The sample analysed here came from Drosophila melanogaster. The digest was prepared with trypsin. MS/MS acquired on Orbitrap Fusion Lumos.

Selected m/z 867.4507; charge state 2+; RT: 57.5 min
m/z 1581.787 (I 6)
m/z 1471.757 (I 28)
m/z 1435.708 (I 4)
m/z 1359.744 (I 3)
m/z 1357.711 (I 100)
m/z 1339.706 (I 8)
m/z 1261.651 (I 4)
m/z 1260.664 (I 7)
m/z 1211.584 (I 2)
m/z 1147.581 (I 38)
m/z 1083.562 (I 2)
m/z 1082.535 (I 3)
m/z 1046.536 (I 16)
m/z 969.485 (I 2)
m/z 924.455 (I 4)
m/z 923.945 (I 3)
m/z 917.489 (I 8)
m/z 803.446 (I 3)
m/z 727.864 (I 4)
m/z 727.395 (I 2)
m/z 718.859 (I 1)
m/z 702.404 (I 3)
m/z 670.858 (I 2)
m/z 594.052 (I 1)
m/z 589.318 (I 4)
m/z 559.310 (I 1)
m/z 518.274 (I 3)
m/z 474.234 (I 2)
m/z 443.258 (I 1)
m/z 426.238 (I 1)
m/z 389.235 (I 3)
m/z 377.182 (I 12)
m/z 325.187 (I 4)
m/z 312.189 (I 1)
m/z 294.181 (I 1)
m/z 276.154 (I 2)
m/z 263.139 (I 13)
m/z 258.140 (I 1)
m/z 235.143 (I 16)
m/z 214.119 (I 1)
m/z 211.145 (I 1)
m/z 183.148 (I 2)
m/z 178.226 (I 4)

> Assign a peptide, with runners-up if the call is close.
YVNPLTENTLAEIEK - near certain

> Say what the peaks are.
internal-PL-CO (183.148) | internal-PL (211.145) | internal-VN (214.119) | a2 (235.143) | y2-H2O (258.140) | b2 (263.139) | y2 (276.154) | internal-PLT-H2O (294.181) | internal-PLT (312.189) | internal-NPL (325.187) | b3 (377.182) | y3 (389.235) | b4 (474.234) | y4 (518.274) | y5 (589.318) | y6 (702.404) | y13-NH3++ (727.864) | y7 (803.446) | y8 (917.489) | y9 (1046.536) | y10 (1147.581) | y11 (1260.664) | y12-H2O (1339.706) | y12 (1357.711) | y13 (1471.757)

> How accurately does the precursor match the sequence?
m/z (calc) = 867.4514; error = -0.9 ppm.

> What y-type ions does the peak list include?
y2, y3, y4, y5, y6, y7, y8, y9, y10, y11, y12 and y13.

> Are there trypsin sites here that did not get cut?
No.

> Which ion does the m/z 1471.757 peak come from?
The peak at m/z 1471.757 belongs to y13, i.e. the last 13 residues (NPLTENTLAEIEK), charge 1+.